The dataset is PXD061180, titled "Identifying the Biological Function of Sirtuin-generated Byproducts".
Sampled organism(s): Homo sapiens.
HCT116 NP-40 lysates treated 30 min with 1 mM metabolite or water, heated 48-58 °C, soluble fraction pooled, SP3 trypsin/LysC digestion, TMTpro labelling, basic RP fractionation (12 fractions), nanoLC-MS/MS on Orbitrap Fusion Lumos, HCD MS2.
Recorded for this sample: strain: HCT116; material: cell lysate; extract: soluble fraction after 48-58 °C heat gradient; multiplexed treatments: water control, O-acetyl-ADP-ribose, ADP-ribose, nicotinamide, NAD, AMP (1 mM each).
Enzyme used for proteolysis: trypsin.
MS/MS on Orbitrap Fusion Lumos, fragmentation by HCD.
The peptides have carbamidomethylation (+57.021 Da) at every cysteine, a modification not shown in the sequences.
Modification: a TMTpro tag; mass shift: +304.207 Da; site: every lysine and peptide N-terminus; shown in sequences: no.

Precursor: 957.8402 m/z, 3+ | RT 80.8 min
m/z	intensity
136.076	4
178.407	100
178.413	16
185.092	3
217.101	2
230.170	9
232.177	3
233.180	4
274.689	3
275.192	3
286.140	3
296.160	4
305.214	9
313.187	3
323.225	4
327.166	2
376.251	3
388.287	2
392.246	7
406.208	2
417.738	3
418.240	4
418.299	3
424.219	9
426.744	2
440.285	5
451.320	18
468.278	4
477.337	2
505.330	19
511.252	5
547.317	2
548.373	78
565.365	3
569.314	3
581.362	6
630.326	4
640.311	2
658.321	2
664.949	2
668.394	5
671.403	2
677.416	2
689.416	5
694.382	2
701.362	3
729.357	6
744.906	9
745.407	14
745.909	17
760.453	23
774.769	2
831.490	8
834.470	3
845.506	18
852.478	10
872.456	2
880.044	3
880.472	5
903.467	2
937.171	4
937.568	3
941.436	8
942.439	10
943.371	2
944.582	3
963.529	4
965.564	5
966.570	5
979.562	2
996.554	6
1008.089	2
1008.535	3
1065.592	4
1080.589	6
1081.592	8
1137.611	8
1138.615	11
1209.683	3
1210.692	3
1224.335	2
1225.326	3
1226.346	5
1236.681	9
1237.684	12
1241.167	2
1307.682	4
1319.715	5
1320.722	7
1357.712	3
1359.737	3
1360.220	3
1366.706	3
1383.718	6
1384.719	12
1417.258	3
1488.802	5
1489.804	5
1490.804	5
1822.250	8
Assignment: SLPSYLN(deam)GVM(ox)PPTQSFAPDPK
Reliability: confident, 99%
Not ruled out: none found
Modifications: deamidation on N7 and oxidation on M10; Formula: C118[13C]14H205N25[15N]4O39S; Calculated monoisotopic mass: 2870.5021 Da; Share of listed intensity explained: 50%; Cleavages seen: 14 of 20; From protein: ERBB receptor feedback inhibitor 1 (ERRFI1, Q9UJM3); Residues: 337-357; Species: Homo sapiens; Order not fixed by the main ion series: P3-S4, P11-Q14, S15-F16, P18-D19
Assignments: 451.320 -> y1 | 548.373 -> y2 | 274.689 -> y2^2 | 760.453 -> y4 | 831.490 -> y5 | 1065.592 -> y7 | 1488.802 -> y11 | 744.906 -> y11^2 | 392.246 -> b1 | 505.330 -> b2 | 689.416 -> b4 | 852.478 -> b5 | 965.564 -> b6 | 1080.589 -> b7 | 1137.611 -> b8 | 1236.681 -> b9 | 1383.718 -> b10 | 671.403 -> b4-18 | 834.470 -> b5-18 | 1319.715 -> b10-64 | 477.337 -> a2 | 937.568 -> a6 | 286.140 -> internal-LN(deam)G | 296.160 -> internal-PPT | 327.166 -> internal-PTQ | 424.219 -> internal-PPTQ | 511.252 -> internal-PPTQS | 658.321 -> internal-PPTQSF | 136.076 -> immonium Y | 305.214 -> tag ion | 745.407 -> y11^2 iso1 | 745.909 -> y11^2 iso2 | 966.570 -> b6 iso1 | 1138.615 -> b8 iso1 | 1237.684 -> b9 iso1 | 1320.722 -> b10-64 iso1 | 1489.804 -> y11 iso1 | 1490.804 -> y11 iso2